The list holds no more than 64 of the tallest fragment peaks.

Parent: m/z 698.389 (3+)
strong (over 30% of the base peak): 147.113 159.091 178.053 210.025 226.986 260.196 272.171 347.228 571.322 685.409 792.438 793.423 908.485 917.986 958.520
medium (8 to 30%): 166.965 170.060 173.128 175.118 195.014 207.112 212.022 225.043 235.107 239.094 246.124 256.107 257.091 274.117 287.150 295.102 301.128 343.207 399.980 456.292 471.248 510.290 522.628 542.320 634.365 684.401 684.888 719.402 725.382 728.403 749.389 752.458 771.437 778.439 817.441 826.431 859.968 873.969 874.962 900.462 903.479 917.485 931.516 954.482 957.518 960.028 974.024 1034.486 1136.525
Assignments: 147.113 y1, 260.196 y2, 347.228 y3, 510.290 y4, 725.382 y6, 826.431 y7, 954.482 y8, 634.365 b11++, 684.888 b12++, 728.403 b13++, 792.438 b14++, 873.969 b15++, 917.485 b16++, 974.024 b17++, 287.150 b2-NH3, 542.320 b4-NH3, 752.458 b6-NH3, 719.402 b13-H2O++, 908.485 b16-H2O++, 917.986 b16++ isotope
Top candidate: FRVRPLLAGEQTSQYSLK (highly likely, 90%)
Modified residues: none; Elemental formula: C94H153N27O27; Calculated monoisotopic mass: 2092.1429 Da; Source protein: G domain-containing protein (LtaPh_3232400, A0A640KQH9); Protein positions: 491-508; Species: Leishmania tarentolae

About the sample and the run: Species in the dataset: Leishmania tarentolae and Trypanosoma cruzi cruzi. Protein cleavage by trypsin. Peptides were fragmented with HCD and the spectra were recorded on Q Exactive.